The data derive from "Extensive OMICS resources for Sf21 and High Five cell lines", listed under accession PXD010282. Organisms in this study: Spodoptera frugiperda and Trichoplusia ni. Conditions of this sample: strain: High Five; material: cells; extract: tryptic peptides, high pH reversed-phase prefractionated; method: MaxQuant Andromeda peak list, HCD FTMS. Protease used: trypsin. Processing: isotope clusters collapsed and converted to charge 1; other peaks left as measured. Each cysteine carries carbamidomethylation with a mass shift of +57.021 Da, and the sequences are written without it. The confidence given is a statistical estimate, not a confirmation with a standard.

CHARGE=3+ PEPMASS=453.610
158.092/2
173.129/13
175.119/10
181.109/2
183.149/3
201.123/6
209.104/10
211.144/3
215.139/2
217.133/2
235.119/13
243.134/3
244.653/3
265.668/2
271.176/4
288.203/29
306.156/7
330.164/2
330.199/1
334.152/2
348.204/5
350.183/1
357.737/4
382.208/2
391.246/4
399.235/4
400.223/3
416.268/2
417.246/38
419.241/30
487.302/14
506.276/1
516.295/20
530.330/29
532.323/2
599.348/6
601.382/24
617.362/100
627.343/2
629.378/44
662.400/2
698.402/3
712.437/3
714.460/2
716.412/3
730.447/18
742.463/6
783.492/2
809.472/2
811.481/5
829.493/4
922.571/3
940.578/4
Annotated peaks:
175.119  y1 +R
288.203  y2 +L
417.246  y3 +E
530.330  y4 +L
265.668  y4++
617.362  y5 +S
730.447  y6 +L
940.578  y8 +PL
211.144  b2 +LP
348.204  b3 +H
419.241  b4 +A
516.295  b5 +P
629.378  b6 +L
742.463  b7 +L
829.493  b8 +S
158.092  y1-NH3
271.176  y2-NH3
399.235  y3-H2O
400.223  y3-NH3
599.348  y5-H2O
712.437  y6-H2O
922.571  y8-H2O
811.481  b8-H2O
183.149  a2
391.246  a4
601.382  a6
173.129  internal-LS-CO
181.109  internal-HA-CO
201.123  internal-LS
209.104  internal-HA
215.139  internal-LE-CO
235.119  internal-PH
243.134  internal-LE
306.156  internal-PHA
330.164  internal-SLE
Proposed peptide: LPHAPLLSLELR, probability 0.99
Cleavages seen: 10 of 11; Observed mass: 1357.808 Da